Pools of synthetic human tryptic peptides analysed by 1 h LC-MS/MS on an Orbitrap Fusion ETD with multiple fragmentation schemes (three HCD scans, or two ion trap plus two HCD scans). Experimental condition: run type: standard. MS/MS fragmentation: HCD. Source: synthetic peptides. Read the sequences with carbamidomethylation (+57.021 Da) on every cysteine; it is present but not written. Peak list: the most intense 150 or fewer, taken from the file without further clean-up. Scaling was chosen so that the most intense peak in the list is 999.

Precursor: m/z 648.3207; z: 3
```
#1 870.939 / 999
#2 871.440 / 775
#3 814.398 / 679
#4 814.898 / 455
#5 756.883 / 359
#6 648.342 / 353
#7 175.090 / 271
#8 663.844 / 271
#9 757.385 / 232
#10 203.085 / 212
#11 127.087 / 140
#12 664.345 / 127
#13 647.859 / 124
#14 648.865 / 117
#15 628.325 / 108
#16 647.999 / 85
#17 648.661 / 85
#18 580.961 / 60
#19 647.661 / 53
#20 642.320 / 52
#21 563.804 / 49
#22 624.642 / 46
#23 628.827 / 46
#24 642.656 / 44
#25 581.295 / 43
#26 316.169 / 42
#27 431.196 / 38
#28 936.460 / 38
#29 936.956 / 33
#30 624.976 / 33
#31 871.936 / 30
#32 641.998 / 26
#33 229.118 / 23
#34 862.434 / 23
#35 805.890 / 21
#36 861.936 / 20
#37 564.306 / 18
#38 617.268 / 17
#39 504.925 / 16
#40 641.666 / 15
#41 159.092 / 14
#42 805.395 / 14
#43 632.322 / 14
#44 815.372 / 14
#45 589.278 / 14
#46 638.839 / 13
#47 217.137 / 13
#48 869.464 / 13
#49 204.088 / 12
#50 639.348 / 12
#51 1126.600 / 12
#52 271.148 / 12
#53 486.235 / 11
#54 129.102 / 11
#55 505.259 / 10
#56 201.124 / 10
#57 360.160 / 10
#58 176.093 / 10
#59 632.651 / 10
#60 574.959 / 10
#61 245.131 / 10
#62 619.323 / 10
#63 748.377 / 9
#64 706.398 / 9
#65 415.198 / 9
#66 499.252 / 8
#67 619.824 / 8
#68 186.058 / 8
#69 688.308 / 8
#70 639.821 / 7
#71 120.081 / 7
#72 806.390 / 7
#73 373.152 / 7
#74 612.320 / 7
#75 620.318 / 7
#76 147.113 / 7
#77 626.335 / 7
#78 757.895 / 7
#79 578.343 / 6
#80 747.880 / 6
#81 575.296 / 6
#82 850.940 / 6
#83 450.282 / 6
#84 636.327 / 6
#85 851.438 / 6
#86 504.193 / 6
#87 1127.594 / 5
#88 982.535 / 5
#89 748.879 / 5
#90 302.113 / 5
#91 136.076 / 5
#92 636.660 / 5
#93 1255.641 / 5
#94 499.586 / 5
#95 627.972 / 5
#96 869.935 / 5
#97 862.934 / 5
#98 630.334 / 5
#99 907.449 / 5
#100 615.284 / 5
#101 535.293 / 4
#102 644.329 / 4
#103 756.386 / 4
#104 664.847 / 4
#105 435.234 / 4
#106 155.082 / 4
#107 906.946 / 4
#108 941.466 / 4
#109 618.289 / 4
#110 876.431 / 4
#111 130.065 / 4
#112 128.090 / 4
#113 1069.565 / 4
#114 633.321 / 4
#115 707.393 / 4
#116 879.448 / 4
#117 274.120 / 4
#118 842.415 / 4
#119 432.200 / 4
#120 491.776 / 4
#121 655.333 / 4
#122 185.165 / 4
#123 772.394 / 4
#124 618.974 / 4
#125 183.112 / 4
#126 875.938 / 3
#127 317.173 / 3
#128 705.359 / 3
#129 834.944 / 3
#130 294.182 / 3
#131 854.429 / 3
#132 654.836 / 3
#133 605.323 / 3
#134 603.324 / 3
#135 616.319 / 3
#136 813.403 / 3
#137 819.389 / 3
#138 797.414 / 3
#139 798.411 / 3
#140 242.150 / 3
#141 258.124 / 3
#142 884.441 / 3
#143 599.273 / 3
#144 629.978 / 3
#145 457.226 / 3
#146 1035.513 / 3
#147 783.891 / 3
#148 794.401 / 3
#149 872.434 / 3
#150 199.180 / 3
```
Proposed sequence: AMLDWAEGSLYQQRFK
Confidence in the match: 99%
Could also be: n/a
PTMs: none; Calculated monoisotopic mass: 1941.9407 Da; Mass error: -0.2 ppm; Share of listed intensity explained: 80%; Backbone bonds with an ion: 15 of 15
Labelled peaks:
147.113	y1
294.182	y2
450.282	y3
578.343	y4
706.398	y5
869.464	y6
435.234	y6^2
491.776	y7^2
535.293	y8^2
1126.600	y9
563.804	y9^2
1255.641	y10
628.325	y10^2
663.844	y11^2
756.883	y12^2
814.398	y13^2
870.939	y14^2
580.961	y14^3
936.460	y15^2
624.642	y15^3
203.085	b2
316.169	b3
431.196	b4
688.308	b6
129.102	y1-H2O
619.323	y10-H2O^2
654.836	y11-H2O^2
655.333	y11-NH3^2
747.880	y12-H2O^2
748.377	y12-NH3^2
805.395	y13-H2O^2
805.890	y13-NH3^2
861.936	y14-H2O^2
175.090	a2
642.320	precursor-H2O^3
183.112	int(SL-H2O)
201.124	int(SL)
217.137	int(ML-CO)
229.118	int(LD)
245.131	int(ML)
258.124	int(WA)
274.120	int(DW-CO)
302.113	int(DW)
360.160	int(MLD)
373.152	int(DWA)
415.198	int(LDW)
486.235	int(LDWA)
120.081	F immonium
136.076	Y immonium
159.092	W immonium
176.093	a2 13C
204.088	b2 13C
317.173	b3 13C
432.200	b4 13C
564.306	y9^2 13C
581.295	y14^3 13C
619.824	y10-H2O^2 13C
624.976	y15^3 13C
628.827	y10^2 13C
642.656	precursor-H2O^3 13C
664.345	y11^2 13C
664.847	y11^2 13C2
748.879	y12-NH3^2 13C
757.385	y12^2 13C
806.390	y13-NH3^2 13C
814.898	y13^2 13C
862.434	y14-H2O^2 13C
862.934	y14-H2O^2 13C2
871.440	y14^2 13C
871.936	y14^2 13C2
872.434	y14^2 13C3
936.956	y15^2 13C